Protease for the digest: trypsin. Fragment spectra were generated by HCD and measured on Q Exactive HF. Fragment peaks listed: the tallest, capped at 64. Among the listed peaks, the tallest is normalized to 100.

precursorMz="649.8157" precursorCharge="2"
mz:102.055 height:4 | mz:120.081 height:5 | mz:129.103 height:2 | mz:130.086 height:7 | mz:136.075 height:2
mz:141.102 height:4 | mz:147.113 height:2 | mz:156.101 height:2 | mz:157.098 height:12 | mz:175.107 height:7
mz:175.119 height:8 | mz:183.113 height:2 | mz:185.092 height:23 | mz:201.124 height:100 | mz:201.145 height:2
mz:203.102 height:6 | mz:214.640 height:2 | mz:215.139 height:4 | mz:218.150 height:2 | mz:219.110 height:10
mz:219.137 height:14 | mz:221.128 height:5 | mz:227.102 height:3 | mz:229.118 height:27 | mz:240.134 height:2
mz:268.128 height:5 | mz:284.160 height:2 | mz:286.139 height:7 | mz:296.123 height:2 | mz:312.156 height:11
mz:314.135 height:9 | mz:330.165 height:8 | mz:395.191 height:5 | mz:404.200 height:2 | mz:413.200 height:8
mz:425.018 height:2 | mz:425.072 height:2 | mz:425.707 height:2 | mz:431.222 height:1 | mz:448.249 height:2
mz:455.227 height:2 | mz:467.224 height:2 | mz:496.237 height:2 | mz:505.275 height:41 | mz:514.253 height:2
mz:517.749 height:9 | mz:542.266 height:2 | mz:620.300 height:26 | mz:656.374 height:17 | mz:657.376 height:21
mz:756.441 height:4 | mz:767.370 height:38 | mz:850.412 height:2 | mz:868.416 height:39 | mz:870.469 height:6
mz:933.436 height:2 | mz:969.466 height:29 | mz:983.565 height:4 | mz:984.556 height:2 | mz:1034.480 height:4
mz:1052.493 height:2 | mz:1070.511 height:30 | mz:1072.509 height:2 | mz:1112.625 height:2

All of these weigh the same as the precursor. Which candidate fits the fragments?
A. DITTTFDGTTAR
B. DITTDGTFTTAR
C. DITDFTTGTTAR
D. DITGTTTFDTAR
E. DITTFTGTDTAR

Candidate A, DITTTFDGTTAR. The counts of b and y ions that match are 10 for A, 8 for B, 7 for C, 5 for D and 8 for E.

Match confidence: near certain
Fragment matches: y1 175.119, y4 448.249, y5 505.275, y6 620.300, y7 767.370, y8 868.416, y9 969.466, y10 1070.511, b2 229.118, b3 330.165, y8-H2O 850.412, y8-H2O 2+ 425.707, y10-H2O 1052.493, b3-H2O 312.156, b4-H2O 413.200, b5-H2O 514.253, a2 201.124, internal TT-CO 175.107, internal TT-H2O 185.092, internal TT 203.102, internal IT 215.139, immonium F 120.081